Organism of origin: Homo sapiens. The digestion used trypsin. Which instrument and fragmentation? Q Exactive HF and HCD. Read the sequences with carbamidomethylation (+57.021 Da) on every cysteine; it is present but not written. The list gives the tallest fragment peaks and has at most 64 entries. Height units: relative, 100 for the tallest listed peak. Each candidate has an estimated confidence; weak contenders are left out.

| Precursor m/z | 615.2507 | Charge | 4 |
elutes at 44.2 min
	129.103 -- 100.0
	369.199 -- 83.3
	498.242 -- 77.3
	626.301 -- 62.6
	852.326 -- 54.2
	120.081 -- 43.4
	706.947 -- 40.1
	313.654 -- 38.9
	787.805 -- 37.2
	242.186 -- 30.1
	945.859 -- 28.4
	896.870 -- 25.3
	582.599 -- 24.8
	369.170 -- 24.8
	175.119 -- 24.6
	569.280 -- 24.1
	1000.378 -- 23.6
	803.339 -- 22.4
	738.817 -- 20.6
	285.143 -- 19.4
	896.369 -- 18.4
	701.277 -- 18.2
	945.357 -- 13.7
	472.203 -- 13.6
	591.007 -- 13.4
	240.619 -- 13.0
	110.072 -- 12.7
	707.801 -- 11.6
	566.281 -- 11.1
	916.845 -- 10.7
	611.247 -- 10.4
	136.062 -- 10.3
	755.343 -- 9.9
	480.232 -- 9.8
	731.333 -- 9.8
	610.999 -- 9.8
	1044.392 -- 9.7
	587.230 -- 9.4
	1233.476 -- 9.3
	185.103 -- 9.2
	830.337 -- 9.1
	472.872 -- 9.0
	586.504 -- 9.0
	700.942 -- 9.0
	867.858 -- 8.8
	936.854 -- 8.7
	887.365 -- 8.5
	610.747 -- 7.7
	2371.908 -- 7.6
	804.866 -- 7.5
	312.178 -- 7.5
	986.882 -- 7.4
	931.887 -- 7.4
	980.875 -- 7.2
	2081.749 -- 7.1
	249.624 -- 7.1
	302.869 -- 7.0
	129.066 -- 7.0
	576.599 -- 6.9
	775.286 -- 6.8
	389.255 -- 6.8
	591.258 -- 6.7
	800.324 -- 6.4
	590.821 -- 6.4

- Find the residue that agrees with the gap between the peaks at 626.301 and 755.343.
  A gap of 129.042 fits glutamate (E), residue mass 129.043.

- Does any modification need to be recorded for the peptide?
  Yes, this peptide has phosphorylation on S4.

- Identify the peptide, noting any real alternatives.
  LKFS[Phospho]DEEDGRDSDEEGAEGHR
Estimated confidence: strong, 95%
Next best: none close

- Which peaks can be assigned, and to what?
  175.119 [y(1)] | 312.178 [y(2)] | 369.199 [y(3)] | 185.103 [y(3)++] | 498.242 [y(4)] | 249.624 [y(4)++] | 569.280 [y(5)] | 285.143 [y(5)++] | 626.301 [y(6)] | 313.654 [y(6)++] | 755.343 [y(7)] | 707.801 [y(13)++] | 472.203 [y(13)+++] | 242.186 [b(2)] | 389.255 [b(3)] | 800.324 [b(6)] | 1044.392 [b(8)] | 787.805 [b(13)++] | 852.326 [b(14)++] | 916.845 [b(15)++] | 945.357 [b(16)++] | 980.875 [b(17)++] | 480.232 [y(4)-H2O] | 240.619 [y(4)-H2O++] | 369.170 [y(7)-H2O++] | 738.817 [b(13)-H3PO4++] | 803.339 [b(14)-H3PO4++] | 867.858 [b(15)-H3PO4++] | 896.369 [b(16)-H3PO4++] | 931.887 [b(17)-H3PO4++] | 610.747 [precursor-H2O++++] | 610.999 [precursor-NH3++++] | 129.066 [int. GA] | 110.072 [immonium H] | 120.081 [immonium F] | 611.247 [precursor-NH3++++ isotope] | 896.870 [b(16)-H3PO4++ isotope] | 945.859 [b(16)++ isotope]

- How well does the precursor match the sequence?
  +0.8 ppm, based on a calculated m/z of 615.2502.

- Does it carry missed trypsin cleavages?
  Yes; the enzyme missed 2, after K2 and R10.

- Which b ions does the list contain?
  b2, b3, b6, b8, b13, b14, b15, b16 and b17.

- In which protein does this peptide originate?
  Protein PRRC2A (PRRC2A, P48634), residues 339 to 359.